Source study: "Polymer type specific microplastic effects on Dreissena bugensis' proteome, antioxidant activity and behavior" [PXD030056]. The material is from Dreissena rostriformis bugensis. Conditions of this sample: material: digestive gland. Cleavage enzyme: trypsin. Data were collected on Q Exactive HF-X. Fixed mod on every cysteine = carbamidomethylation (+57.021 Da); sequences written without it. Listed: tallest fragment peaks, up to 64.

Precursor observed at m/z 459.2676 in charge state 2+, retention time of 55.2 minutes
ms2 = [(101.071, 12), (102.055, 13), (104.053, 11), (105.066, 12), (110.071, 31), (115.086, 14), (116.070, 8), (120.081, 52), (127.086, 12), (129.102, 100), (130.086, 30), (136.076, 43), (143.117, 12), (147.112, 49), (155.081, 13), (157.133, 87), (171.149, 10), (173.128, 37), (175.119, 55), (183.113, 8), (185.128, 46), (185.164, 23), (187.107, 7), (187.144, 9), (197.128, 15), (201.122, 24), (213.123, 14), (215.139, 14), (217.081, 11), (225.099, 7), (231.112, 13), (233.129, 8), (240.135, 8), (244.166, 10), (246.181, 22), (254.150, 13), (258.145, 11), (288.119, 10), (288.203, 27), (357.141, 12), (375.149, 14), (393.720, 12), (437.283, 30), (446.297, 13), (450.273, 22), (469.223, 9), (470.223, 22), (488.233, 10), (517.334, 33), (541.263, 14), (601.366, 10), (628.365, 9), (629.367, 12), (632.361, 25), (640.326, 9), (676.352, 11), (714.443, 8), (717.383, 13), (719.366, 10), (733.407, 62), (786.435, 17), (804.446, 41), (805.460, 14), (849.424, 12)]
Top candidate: LATDASLVK
Certainty: 99%
Mods: none; Formula: C40H72N10O14; Calculated monoisotopic mass: 916.5229 Da; From protein: Uncharacterized protein (DPMN_093692, A0A9D4L3S0); Residues: 835-843; Precursor neutral mass: 916.521 Da; Order not fixed by the main ion series: S6-L7
Interpreted peaks: 129.102 (y1-H2O); 130.086 (y1-NH3); 147.112 (y1); 157.133 (a2); 185.128 (b2); 215.139 (y4-NH3^2); 246.181 (y2); 288.119 (int ATD); 375.149 (int TDAS); 393.720 (y8-H2O^2); 446.297 (y4); 517.334 (y5); 541.263 (b6-H2O); 632.361 (y6); 733.407 (y7); 786.435 (y8-H2O); 804.446 (y8)